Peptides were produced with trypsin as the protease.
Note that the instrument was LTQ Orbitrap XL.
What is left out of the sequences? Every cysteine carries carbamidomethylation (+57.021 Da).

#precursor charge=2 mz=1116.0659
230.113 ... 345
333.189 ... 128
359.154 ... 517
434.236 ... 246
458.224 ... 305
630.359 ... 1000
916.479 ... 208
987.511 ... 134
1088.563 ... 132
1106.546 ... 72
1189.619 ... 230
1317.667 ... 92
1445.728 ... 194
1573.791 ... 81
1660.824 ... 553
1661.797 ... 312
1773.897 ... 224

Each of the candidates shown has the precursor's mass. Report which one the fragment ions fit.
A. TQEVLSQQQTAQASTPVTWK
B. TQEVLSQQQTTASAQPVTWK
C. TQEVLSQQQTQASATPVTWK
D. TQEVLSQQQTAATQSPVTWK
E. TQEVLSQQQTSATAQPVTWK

B: TQEVLSQQQTTASAQPVTWK. Matched ions (b and y): 13 for A, 15 for B, 13 for C, 13 for D and 13 for E.

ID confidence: 99%
Fragment matches:
230.113 b2
333.189 y2
359.154 b3
434.236 y3
458.224 b4
630.359 y5
916.479 y8
987.511 y9
1088.563 y10
1189.619 y11
1317.667 y12
1445.728 y13
1573.791 y14
1660.824 y15
1773.897 y16